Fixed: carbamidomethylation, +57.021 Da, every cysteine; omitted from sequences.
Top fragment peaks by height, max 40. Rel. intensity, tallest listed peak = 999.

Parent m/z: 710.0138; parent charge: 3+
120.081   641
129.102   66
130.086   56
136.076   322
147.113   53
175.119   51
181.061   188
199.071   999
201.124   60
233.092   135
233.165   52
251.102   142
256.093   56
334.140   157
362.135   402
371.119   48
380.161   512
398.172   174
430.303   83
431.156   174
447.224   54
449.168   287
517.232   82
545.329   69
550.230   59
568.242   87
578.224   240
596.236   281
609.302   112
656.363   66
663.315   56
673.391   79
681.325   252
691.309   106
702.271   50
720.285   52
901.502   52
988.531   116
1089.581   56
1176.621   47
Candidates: unknown

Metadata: The peptides come from proteins digested with trypsin. Instrument: Q Exactive.